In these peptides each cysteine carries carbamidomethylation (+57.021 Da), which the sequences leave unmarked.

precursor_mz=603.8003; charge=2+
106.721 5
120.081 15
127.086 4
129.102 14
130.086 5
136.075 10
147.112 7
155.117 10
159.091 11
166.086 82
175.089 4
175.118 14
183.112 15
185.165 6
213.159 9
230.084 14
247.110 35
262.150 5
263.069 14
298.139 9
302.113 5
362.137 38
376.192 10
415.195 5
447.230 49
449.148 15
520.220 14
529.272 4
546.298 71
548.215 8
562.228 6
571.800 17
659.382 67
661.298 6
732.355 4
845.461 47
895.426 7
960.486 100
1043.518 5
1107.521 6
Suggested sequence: VM(ox)DWLVANSR
Est. probability: 99%
Mods: oxidation on M2; Formula: C52H83N15O16S; Calculated mass: 1205.5863 Da; Precursor error: -0.2 ppm; Share of listed intensity explained: 77%; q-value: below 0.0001; Observed mass: 1205.586 Da
Peak annotations: {"159.091": "immonium W", "175.118": "y1", "183.112": "b2-CH4SO", "185.165": "int(LV-CO)", "213.159": "int(LV)", "247.110": "b2", "262.150": "y2", "263.069": "int(M(ox)D)", "298.139": "b3-CH4SO", "302.113": "int(DW)", "362.137": "b3", "376.192": "y3", "415.195": "int(DWL)", "447.230": "y4", "449.148": "int(M(ox)DW)", "520.220": "a4", "529.272": "y5-NH3", "546.298": "y5", "548.215": "b4", "562.228": "int(M(ox)DWL)", "571.800": "precursor-CH4SO^2+", "659.382": "y6", "661.298": "b5", "845.461": "y7", "960.486": "y8", "1043.518": "y9-CH4SO", "1107.521": "y9"}

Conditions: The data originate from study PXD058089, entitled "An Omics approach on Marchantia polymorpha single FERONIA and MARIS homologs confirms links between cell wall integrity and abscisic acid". Sampled organism(s): Marchantia polymorpha. Experimental condition: run type: fraction series; material: thallus with rhizoids; pooled conditions: Tak-1, Tak-2, Mpfer-1, Mpmri-1; extract: strong cation exchange fractionation; fraction: SCX fraction 8. Proteins were subjected to digestion with trypsin. MS instrument: Q Exactive Plus | fragmentation: HCD.